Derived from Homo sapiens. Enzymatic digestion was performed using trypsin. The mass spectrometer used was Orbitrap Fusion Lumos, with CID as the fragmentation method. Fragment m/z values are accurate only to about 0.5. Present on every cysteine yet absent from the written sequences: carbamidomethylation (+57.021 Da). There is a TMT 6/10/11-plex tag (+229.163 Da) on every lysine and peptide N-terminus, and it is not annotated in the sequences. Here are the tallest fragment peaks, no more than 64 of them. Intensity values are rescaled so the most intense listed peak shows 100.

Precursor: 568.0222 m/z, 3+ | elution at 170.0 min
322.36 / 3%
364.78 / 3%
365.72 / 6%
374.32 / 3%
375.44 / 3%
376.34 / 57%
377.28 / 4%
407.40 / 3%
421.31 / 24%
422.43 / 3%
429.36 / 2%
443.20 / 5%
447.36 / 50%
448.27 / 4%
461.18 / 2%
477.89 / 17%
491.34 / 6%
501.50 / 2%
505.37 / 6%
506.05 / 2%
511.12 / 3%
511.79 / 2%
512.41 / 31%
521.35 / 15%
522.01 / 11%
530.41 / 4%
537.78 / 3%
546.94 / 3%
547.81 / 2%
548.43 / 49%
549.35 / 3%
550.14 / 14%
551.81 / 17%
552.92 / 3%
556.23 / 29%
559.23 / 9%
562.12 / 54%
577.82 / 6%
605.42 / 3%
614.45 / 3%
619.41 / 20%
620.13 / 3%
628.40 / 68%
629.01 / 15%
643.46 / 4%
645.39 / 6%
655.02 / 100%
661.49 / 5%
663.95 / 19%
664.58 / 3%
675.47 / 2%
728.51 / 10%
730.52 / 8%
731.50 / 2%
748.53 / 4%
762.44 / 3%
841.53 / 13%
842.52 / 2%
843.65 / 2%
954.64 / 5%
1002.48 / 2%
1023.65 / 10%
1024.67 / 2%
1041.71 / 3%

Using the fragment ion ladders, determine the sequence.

For precursor m/z 568.0222 and charge 3+: neutral mass 1701.045 Da.

The y series goes from the C-terminus, and its starting value is water plus a proton (19.018):
y1 376.34: +357.32 = K(+229.16)
y2 447.36: +71.02 = A
y3 548.43: +101.07 = T
y4 661.49: +113.06 = L/I
y5 748.53: +87.04 = S
From the last y ion up to MH+: 953.52 = unidentified residues

b series, N-terminal end first, starting from the mass of a proton (1.007):
b ion 728.51: +727.50 = unidentified residues
b ion 841.53: +113.02 = L/I
b ion 954.64: +113.11 = L/I
b ion 1041.71: +87.07 = S

So far the sequence reads <gap 727.50>LLSLTAK, with masses in place of the unread parts. Each L may be isoleucine.

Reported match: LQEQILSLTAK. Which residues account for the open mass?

- [+229.1629]-LQEQ: calculated 727.407, observed 727.50
Its calculated mass is 1701.044 Da, and the precursor gives 1701.045.

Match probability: 99%
Fragment matches:
655.02  b10-H2O++
628.40  b9++
376.34  y1+
562.12  parent-H2O+++
447.36  y2+
548.43  y3+
512.41  b7-H2O++
421.31  b5++
619.41  b9-H2O++
663.95  b10++
551.81  y8++
477.89  b6++
521.35  b7++
841.53  b5+
1023.65  b7-H2O+
728.51  b4+
730.52  y5-H2O+
661.49  y4+
954.64  b6+
748.53  y5+
530.41  y3-H2O+
448.27  y2+ isotope
377.28  y1+ isotope
643.46  y4-H2O+
1041.71  b7+
549.35  y3+ isotope
843.65  y6-H2O+
842.52  b5+ isotope
429.36  y2-H2O+